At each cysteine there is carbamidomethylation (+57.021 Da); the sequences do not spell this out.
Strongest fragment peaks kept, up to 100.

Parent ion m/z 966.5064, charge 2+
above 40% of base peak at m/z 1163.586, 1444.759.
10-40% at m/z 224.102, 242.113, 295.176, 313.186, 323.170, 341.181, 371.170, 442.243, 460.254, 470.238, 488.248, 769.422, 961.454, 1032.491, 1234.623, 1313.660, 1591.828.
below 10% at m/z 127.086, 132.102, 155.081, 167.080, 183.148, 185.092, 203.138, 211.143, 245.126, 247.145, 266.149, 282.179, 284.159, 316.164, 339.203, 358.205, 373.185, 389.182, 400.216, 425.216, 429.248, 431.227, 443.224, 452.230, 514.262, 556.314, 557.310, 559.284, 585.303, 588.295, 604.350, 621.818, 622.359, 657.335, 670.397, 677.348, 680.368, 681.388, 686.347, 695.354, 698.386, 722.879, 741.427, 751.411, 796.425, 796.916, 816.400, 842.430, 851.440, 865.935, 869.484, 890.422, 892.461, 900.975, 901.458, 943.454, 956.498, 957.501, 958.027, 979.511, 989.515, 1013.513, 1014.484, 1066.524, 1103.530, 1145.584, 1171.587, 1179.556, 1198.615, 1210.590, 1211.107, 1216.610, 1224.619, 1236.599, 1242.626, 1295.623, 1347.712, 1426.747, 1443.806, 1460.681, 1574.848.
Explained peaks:
- y1, 132.102
- y2, 203.138
- y8, 677.348
- y10, 892.461
- y11, 979.511
- y12, 1066.524
- y13, 1163.586
- y14, 1234.623
- y15, 1347.712
- y16, 1444.759
- y16²⁺, 722.879
- y17, 1591.828
- y17²⁺, 796.425
- b2, 155.081
- b3, 242.113
- b4, 341.181
- b5, 488.248
- b6, 585.303
- b7, 698.386
- b8, 769.422
- y13-H2O, 1145.584
- y14-H2O, 1216.610
- b3-H2O, 224.102
- b4-H2O, 323.170
- b5-H2O, 470.238
- b7-H2O, 680.368
- b8-H2O, 751.411
- a2, 127.086
- a4, 313.186
- a5, 460.254
- a6, 557.310
- a8, 741.427
- precursor-H2O²⁺, 957.501
- internal-PS-H2O, 167.080
- internal-PL-CO, 183.148
- internal-PS, 185.092
- internal-PL, 211.143
- internal-FP, 245.126
- internal-VF, 247.145
- internal-PSV-H2O, 266.149
- internal-PLA, 282.179
- internal-PSV, 284.159
- internal-PSSK, 400.216
- internal-FPLA, 429.248
- internal-PSVF, 431.227
- internal-PSSKST, 588.295
Sequence: GPSVFPLAPSSKSTSGGTAAL
Certainty: very high, 99%
Molecular formula: C85H138N22O29 | Theoretical neutral mass: 1931.0000 Da | Mass error: -0.9 ppm | Precursor neutral mass: 1930.998 Da | Order taken from the database: G1-P2, K12-S13, T14-A19

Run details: The sample derives from Homo sapiens. Fragmentation technique: HCD.